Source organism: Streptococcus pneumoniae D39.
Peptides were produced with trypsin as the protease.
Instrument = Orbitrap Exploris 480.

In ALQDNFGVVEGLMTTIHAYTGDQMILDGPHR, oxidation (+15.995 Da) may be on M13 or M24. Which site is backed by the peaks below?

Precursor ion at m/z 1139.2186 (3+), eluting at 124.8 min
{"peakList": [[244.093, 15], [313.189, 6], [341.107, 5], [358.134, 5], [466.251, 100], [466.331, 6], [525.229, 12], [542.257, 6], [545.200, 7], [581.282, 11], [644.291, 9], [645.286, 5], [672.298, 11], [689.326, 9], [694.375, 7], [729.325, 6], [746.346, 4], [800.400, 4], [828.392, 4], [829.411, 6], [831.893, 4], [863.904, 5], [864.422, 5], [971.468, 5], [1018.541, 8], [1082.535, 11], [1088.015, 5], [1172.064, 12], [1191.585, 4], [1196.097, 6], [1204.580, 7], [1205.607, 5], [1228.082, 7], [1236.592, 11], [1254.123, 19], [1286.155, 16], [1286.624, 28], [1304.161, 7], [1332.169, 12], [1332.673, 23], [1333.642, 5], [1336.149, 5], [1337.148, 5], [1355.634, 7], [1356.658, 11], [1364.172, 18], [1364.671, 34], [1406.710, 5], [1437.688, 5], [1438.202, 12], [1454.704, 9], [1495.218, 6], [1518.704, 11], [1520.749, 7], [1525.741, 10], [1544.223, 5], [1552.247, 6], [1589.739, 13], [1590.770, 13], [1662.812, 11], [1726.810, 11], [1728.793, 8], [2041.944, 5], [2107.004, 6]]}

M24, not M13, is consistent with y9 at 1082.535, y14 at 1589.739 and y15 at 1726.810. ALQDNFGVVEGLMTTIHAYTGDQM[Oxidation]ILDGPHR, with M24 as the site.

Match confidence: almost certain, 99%
What each peak is:
y4: 466.251
y5: 581.282
y6: 694.375
y9: 1082.535
y12: 1355.634
y13: 1518.704
y14: 1589.739
y15: 1726.810
y15++: 863.904
y18: 2041.944
y21++: 1172.064
y22++: 1236.592
y25++: 1364.172
y26++: 1437.688
y28++: 1552.247
b3: 313.189
b5: 542.257
b6: 689.326
b7: 746.346
y9-CH4SO: 1018.541
y13-CH4SO: 1454.704
y14-CH4SO: 1525.741
y22-CH4SO++: 1204.580
y22-NH3++: 1228.082
y25-CH4SO++: 1332.169
b5-NH3: 525.229
b6-NH3: 672.298
b7-NH3: 729.325
b8-NH3: 828.392
b13-H2O: 1356.658
b28-H2O++: 1495.218
b29-NH3++: 1544.223
int(QD): 244.093
int(QDN): 358.134
y25-CH4SO++ isotope: 1332.673
y25++ isotope: 1364.671
y26++ isotope: 1438.202